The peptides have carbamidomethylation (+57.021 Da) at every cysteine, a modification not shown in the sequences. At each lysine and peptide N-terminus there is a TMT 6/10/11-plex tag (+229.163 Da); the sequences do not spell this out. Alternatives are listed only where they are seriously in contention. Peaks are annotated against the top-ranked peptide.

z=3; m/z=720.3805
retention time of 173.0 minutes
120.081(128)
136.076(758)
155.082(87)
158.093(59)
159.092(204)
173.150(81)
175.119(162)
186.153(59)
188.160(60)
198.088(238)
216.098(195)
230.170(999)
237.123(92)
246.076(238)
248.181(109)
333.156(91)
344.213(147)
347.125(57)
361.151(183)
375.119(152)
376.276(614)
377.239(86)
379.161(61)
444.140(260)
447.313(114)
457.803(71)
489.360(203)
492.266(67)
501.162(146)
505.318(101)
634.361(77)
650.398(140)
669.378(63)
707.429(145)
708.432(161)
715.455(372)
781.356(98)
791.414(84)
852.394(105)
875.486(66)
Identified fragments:
376.276 → y1
505.318 → y2
634.361 → y3
781.356 → b5
852.394 → b6
136.076 → Y immonium
230.170 → cleaved tag
Leading candidate: TDGYDAIQVGYLEEK - 90%
Modifications: only the fixed ones
Monoisotopic mass: 2158.1200 Da
Matched intensity: 39%
Backbone bonds with an ion: 5 of 14
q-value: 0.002
Precursor neutral mass: 2158.120 Da

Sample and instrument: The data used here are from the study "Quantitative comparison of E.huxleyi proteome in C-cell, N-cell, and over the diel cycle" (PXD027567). Organism(s): Emiliania huxleyi. The peptides come from proteins digested with trypsin. Setup: Q Exactive HF, HCD.